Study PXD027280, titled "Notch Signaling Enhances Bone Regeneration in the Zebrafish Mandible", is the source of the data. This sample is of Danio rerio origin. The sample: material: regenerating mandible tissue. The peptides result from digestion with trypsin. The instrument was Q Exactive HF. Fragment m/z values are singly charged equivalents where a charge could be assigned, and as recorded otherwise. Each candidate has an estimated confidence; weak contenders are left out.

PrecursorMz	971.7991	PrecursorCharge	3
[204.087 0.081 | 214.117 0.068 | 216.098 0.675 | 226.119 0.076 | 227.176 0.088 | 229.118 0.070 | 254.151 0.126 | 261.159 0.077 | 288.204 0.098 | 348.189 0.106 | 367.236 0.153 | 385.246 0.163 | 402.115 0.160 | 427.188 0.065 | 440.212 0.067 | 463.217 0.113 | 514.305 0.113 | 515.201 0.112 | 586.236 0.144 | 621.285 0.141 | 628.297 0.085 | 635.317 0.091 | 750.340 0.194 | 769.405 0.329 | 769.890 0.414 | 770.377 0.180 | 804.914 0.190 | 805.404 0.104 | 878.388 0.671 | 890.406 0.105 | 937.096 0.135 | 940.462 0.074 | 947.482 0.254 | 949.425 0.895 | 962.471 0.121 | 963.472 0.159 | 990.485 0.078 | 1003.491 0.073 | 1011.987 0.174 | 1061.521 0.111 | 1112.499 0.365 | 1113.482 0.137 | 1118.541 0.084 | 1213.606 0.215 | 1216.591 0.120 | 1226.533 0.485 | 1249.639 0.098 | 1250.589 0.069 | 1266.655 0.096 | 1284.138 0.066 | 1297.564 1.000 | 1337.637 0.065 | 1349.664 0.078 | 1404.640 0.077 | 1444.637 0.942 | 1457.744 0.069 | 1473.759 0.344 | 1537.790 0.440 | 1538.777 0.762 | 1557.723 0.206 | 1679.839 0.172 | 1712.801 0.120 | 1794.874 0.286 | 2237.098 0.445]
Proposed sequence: SQMSGSVNVEVDAAPQVDLNHVM(ox)AEIR as its M+1 isotope
How sure: 0.85
Other possibilities: SQMSGSVN(deam)VEVDAAPQVDLNHVM(ox)AEIR - 0.05
Modifications: oxidation on M23
Calculated mass: 2911.3804 Da
Matched intensity: 24%
Species: Danio rerio
Residues the ladder does not order: S1-Q2, M3-V7, P15-V17, D18-V22, M23-E25, I26-R27
Peak labels (top candidate):
  288.204 y2 +IR
  635.317 y5 +M(ox)AE
  1213.606 y10
  1537.790 y13 +PQV
  769.405 y13++
  804.914 y14++ +A
  1679.839 y15 +A
  1794.874 y16 +D
  947.482 y17++ +V
  1011.987 y18++ +E
  1061.521 y19++ +V
  1118.541 y20++ +N
  216.098 b2 +SQ
  890.406 b9
  1003.491 y18-NH3++
  440.212 int(PQVD)